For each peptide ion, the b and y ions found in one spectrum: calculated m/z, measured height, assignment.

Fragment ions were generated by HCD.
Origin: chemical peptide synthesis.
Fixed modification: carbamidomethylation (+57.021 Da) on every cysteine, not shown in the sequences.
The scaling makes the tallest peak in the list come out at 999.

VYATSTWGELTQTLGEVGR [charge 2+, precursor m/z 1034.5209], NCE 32
1259.659=999 "y12"
1445.738=500 "y13"
960.511=420 "y9"
1073.595=320 "y10"
263.139=280 "b2"
517.273=280 "y5"
1546.786=240 "y14"
731.405=210 "y7"
1633.818=210 "y15"
859.463=180 "y8"
1202.638=180 "y11"
232.140=160 "y2"
331.209=140 "y3"
334.176=140 "b3"
630.357=120 "y6"
1734.866=80 "y16"
435.224=70 "b4"
1805.903=60 "y17"
460.251=50 "y4"
175.119=40 "y1"
723.373=20 "y13++"

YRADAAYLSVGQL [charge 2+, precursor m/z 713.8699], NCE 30
1011.489=999 "b9"
811.373=939 "b7"
924.457=919 "b8"
1110.558=749 "b10"
1167.579=579 "b11"
648.310=569 "b6"
317.182=410 "y3"
506.236=410 "b4"
260.160=300 "y2"
462.732=180 "b8++"
406.190=150 "b7++"
416.250=140 "y4"
503.282=120 "y5"
577.273=110 "b5"
132.102=80 "y1"
1295.638=80 "b12"
320.172=50 "b2"
616.366=50 "y6"
584.293=40 "b11++"
391.209=20 "b3"
779.430=20 "y7"

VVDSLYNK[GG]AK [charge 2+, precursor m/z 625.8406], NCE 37
1052.537=999 "y8"
737.394=969 "y5"
199.144=649 "b2"
574.331=609 "y4"
460.288=569 "y3"
937.510=420 "y7"
314.171=330 "b3"
850.478=250 "y6"
1151.605=140 "y9"
218.150=130 "y2"
401.203=110 "b4"
147.113=90 "y1"
791.393=50 "b7"

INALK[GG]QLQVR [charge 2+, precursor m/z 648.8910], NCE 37
885.526=999 "y6"
643.389=929 "y5"
1069.648=569 "y8"
228.134=549 "b2"
175.119=539 "y1"
998.611=490 "y7"
299.171=480 "b3"
515.330=430 "y4"
402.246=270 "y3"
274.187=200 "y2"
1183.691=120 "y9"
443.267=110 "y6++"
535.327=100 "y8++"
499.809=80 "y7++"

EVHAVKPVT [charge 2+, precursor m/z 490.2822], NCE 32
376.227=999 "y7++"
366.177=410 "b3"
316.187=390 "y3"
110.071=310 "imm(H)"
437.214=280 "b4"
536.283=260 "b5"
614.387=220 "y6"
430.753=210 "b8++"
120.066=190 "y1"
444.282=180 "y4"
751.446=140 "y7"
543.350=110 "y5"
381.219=100 "b7++"
425.761=80 "y8++"
664.378=70 "b6"
219.134=50 "y2"
761.430=40 "b7"
229.118=30 "b2"
860.499=30 "b8"
219.111=20 "b4++"

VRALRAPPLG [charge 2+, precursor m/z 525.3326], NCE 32
383.229=999 "y4"
794.488=739 "y8"
286.176=287 "y3"
487.817=246 "b9++"
298.703=178 "b5++"
256.177=164 "b2"
667.436=164 "b6"
723.451=164 "y7"
431.275=123 "b8++"
475.798=123 "y9++"
454.266=110 "y5"
596.399=110 "b5"
334.222=82 "b6++"
610.367=82 "y6"
382.748=55 "b7++"
440.298=41 "b4"
189.123=27 "y2"
327.214=27 "b3"

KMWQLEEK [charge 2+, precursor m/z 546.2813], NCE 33
147.113=999 "y1"
832.420=848 "y6"
963.460=635 "y7"
518.282=393 "y4"
276.155=333 "y2"
405.198=212 "y3"
646.341=212 "y5"
816.407=182 "b6"
945.450=151 "b7"
260.143=121 "b2"
574.281=91 "b4"

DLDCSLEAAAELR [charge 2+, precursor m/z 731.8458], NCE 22
759.400=999 "y7"
630.357=829 "y6"
959.516=619 "y9"
559.320=599 "y5"
488.283=569 "y4"
872.484=460 "y8"
617.790=380 "y11++"
344.145=320 "b3"
417.246=320 "y3"
229.118=280 "b2"
1119.546=270 "y10"
288.203=260 "y2"
704.292=250 "b6"
833.335=250 "b7"
1234.573=250 "y11"
904.372=210 "b8"
504.176=200 "b4"
975.409=200 "b9"
591.208=190 "b5"
560.277=180 "y10++"
175.119=140 "y1"
1046.446=100 "b10"
1175.489=70 "b11"
674.332=40 "y12++"
1288.573=30 "b12"

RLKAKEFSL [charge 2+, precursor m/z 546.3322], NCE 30
480.785=999 "b8++"
437.269=819 "b7++"
726.462=330 "b6"
597.419=260 "b5"
219.134=250 "y2"
873.531=160 "b7"
363.735=130 "b6++"
299.213=80 "b5++"
132.102=70 "y1"
366.202=70 "y3"
398.287=50 "b3"
469.325=50 "b4"
623.340=40 "y5"
495.245=30 "y4"
694.377=30 "y6"
822.472=30 "y7"
935.556=30 "y8"
270.192=20 "b2"
960.562=20 "b8"

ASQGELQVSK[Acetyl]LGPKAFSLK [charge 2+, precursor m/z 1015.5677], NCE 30
847.504=999 "y8"
1217.725=669 "y11"
960.588=430 "y9"
473.199=400 "b5"
347.229=380 "y3"
1316.794=340 "y12"
790.482=320 "y7"
494.297=270 "y4"
565.334=240 "y5"
586.283=240 "b6"
147.113=220 "y1"
813.410=220 "b8"
260.197=180 "y2"
344.156=180 "b4"
1130.693=170 "y10"
1444.852=130 "y13"
287.135=110 "b3"
872.504=110 "y16++"
1557.936=40 "y14"
159.076=30 "b2"

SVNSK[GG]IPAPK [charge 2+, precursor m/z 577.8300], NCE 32
412.255=999 "y4"
968.552=699 "y8"
244.166=629 "y2"
854.509=380 "y7"
525.340=330 "y5"
187.108=280 "b2"
767.477=210 "y6"
427.758=180 "y7++"
147.113=170 "y1"
484.780=120 "y8++"
911.495=100 "b8"
301.151=90 "b3"
315.203=90 "y3"
388.183=40 "b4"

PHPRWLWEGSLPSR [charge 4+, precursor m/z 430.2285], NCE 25
359.204=999 "y3"
623.809=360 "b10++"
235.119=310 "b2"
180.106=250 "y3++"
580.293=150 "b9++"
488.273=120 "b4"
262.151=110 "y2"
175.119=90 "y1"
615.817=70 "y10++"
551.783=60 "b8++"
487.261=50 "b7++"
472.288=40 "y4"
236.648=20 "y4++"
394.222=20 "b6++"
787.436=20 "b6"
263.150=10 "b6+++"
559.320=10 "y5"
680.352=10 "b11++"

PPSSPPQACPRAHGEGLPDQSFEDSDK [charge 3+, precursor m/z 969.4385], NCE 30
369.177=999 "b4"
870.418=999 "b17++"
349.172=833 "y3"
976.458=833 "b19++"
955.400=666 "y8"
1167.480=666 "y10"
1222.058=666 "b23++"
464.199=500 "y4"
1269.569=500 "y23++"
1280.564=500 "y11"
147.113=333 "y1"
282.145=333 "b3"
593.241=333 "y5"
692.333=333 "b13++"
740.310=333 "y6"
785.365=333 "b15++"
1221.043=166 "y22++"
1313.085=166 "y24++"

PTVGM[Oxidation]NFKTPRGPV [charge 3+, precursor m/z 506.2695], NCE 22
659.850=999 "y12++"
710.374=749 "y13++"
199.108=250 "b2"
610.316=250 "y11++"